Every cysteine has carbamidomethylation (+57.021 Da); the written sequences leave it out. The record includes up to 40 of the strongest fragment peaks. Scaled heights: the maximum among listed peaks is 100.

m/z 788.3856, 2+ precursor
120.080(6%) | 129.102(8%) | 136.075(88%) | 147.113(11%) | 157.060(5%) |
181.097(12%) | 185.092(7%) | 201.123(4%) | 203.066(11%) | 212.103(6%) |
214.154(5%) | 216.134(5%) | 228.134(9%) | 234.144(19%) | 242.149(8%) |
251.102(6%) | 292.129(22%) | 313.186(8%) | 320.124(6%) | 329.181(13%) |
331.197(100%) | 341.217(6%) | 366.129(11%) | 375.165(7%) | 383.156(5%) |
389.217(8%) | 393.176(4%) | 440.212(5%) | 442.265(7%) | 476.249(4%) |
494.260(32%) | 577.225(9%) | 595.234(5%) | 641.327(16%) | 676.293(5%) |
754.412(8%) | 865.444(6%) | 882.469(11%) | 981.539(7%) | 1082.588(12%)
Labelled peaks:
imm(F) 120.080
y(1)-H2O 129.102
imm(Y) 136.075
y(1) 147.113
int PS 185.092
int TV 201.123
b(2) 203.066
int QI-CO 214.154
y(2)-H2O 216.134
int VQ 228.134
y(2) 234.144
int QI 242.149
int YQ 292.129
y(3)-H2O 313.186
int QTV 329.181
y(3) 331.197
int VQI 341.217
b(3) 366.129
int YQT-H2O 375.165
int QIF 389.217
int YQT 393.176
int TVQI 442.265
y(4)-H2O 476.249
y(4) 494.260
b(5)-H2O 577.225
b(5) 595.234
y(5) 641.327
b(6)-H2O 676.293
y(6) 754.412
y(7)-NH3 865.444
y(7) 882.469
y(8) 981.539
y(9) 1082.588
Sequences that fit:
#1 SDYQTVQIFYPSK (confidence 0.99)
PTMs: none; Chemical formula: C73H106N16O23; Calculated mass: 1574.7617 Da; Precursor error: -3.2 ppm; Intensity explained: 92%; Protein: Prolyl endopeptidase (PREP, P48147); Taxon: Homo sapiens; Precursor neutral mass: 1574.757 Da

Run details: Source species: Homo sapiens. Recorded for this sample: clinical group: histologically normal; time: adult; material: B cells; extract: basic reversed-phase peptide fractionation; method: basic reversed-phase fractionation, LTQ Orbitrap Elite; fraction: 14. Spectra were acquired by HCD fragmentation.